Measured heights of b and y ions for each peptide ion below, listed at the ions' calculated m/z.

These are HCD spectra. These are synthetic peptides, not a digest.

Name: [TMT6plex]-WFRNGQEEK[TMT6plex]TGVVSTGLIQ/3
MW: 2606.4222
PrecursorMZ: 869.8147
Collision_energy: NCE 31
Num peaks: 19
147.076 754 y1
260.160 377 y2
416.250 38 b1
509.775 38 b6(2+)
574.296 38 b7(2+)
638.817 57 b8(2+)
719.419 38 b3
817.446 75 b9(2+)
833.462 38 b4
867.970 57 b10(2+)
896.481 113 b11(2+)
946.015 264 b12(2+)
995.549 245 b13(2+)
1039.065 151 b14(2+)
1089.589 75 b15(2+)
1096.597 94 y18(2+)
1118.100 999 b16(2+)
1174.642 924 b17(2+)
1231.184 151 b18(2+)

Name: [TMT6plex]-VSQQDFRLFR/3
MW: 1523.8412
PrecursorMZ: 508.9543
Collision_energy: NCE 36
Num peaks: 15
175.119 120 y1
296.190 20 y4(2+)
322.187 40 y2
329.239 90 b1
369.724 999 y5(2+)
416.271 70 b2
435.271 90 y3
544.329 80 b3
545.796 40 b7(2+)
598.812 60 y9(2+)
602.338 20 b8(2+)
672.388 30 b4
675.872 40 b9(2+)
738.441 20 y5
787.415 300 b5

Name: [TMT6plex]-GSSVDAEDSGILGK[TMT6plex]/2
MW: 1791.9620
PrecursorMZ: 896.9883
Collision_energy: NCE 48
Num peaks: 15
287.192 480 b1
374.224 539 b2
376.276 290 y1
461.256 759 b3
546.381 210 y3
560.324 200 b4
659.465 30 y4
675.351 999 b5
716.487 30 y5
746.388 130 b6
803.519 40 y6
875.431 60 b7
990.458 160 b8
1077.490 40 b9
1134.511 60 b10

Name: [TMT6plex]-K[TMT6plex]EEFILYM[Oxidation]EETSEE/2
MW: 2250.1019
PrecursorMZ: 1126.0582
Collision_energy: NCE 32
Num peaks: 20
148.060 51 y1
364.135 85 y3
465.183 102 y4
587.428 203 b1
594.225 34 y5
691.410 999 b7(2+)
716.471 136 b2
723.268 34 y6
764.928 440 b8(2+)
829.449 423 b9(2+)
845.513 288 b3
893.971 406 b10(2+)
944.494 152 b11(2+)
988.010 51 b12(2+)
992.582 542 b4
1052.532 51 b13(2+)
1105.666 762 b5
1218.750 643 b6
1381.813 271 b7
1528.849 34 b8

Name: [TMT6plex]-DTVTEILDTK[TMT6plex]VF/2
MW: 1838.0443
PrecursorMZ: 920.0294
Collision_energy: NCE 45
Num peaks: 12
345.197 999 b1
446.245 909 b2
545.313 490 b3
622.413 130 y3
646.361 450 b4
723.460 300 y4
775.404 959 b5
838.487 80 y5
888.488 290 b6
951.571 80 y6
1001.572 60 b7
1116.599 240 b8

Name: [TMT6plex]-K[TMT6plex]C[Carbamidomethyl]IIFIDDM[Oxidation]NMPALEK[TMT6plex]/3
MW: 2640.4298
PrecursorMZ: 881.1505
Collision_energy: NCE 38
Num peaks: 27
294.218 20 b1(2+)
374.233 140 b2(2+)
376.276 430 y1
393.750 90 y5(2+)
430.775 370 b3(2+)
487.317 669 b4(2+)
505.318 370 y2
560.851 639 b5(2+)
587.428 90 b1
617.393 220 b6(2+)
618.402 340 y3
674.907 350 b7(2+)
689.440 200 y4
732.420 799 b8(2+)
747.459 70 b2
786.492 999 y5
805.938 120 b9(2+)
860.543 120 b3
862.959 120 b10(2+)
917.533 70 y6
928.480 10 b11(2+)
973.627 130 b4
1031.576 40 y7
1120.695 80 b5
1233.779 20 b6
1348.806 30 b7
1463.833 30 b8

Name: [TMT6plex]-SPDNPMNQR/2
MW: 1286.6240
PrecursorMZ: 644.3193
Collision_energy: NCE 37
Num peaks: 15
175.119 250 y1
303.178 60 y2
317.202 519 b1
417.220 40 y3
486.222 30 y8(2+)
529.282 679 b3
548.261 30 y4
643.325 599 b4
645.314 250 y5
740.378 60 b5
759.357 999 y6
871.418 140 b6
874.384 60 y7
971.436 579 y8
985.461 100 b7

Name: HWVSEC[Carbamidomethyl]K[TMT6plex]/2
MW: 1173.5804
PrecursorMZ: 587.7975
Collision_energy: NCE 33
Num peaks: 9
324.146 909 b2
376.276 190 y1
423.214 220 b3
519.268 70 y6(2+)
536.306 210 y2
665.349 120 y3
752.381 849 y4
851.449 999 y5
1037.529 220 y6

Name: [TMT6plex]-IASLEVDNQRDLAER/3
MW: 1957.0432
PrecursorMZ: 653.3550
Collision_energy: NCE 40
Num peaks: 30
175.119 999 y1
304.162 80 y2
343.254 340 b1
375.199 170 y3
380.209 30 y6(2+)
414.291 270 b2
444.238 60 y7(2+)
488.283 699 y4
501.260 829 y8(2+)
501.323 519 b3
558.773 40 y9(2+)
603.310 310 y5
608.307 190 y10(2+)
614.407 440 b4
672.829 20 y11(2+)
678.378 40 b10(2+)
729.371 40 y12(2+)
735.891 340 b11(2+)
743.450 779 b5
759.411 10 y6
772.887 80 y13(2+)
792.433 80 b12(2+)
808.405 220 y14(2+)
827.952 100 b13(2+)
842.518 120 b6
892.473 170 b14(2+)
957.545 330 b7
1001.512 40 y8
1071.588 30 b8
1116.539 10 y9

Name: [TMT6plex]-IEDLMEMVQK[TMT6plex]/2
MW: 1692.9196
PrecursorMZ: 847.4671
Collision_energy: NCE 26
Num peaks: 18
343.254 390 b1
376.276 370 y1
472.297 270 b2
504.334 400 y2
587.324 999 b3
603.403 220 y3
700.408 270 b4
734.443 310 y4
831.448 240 b5
863.486 230 y5
960.491 310 b6
994.526 220 y6
1091.531 190 b7
1107.610 729 y7
1190.600 240 b8
1222.637 180 y8
1318.658 170 b9
1351.680 300 y9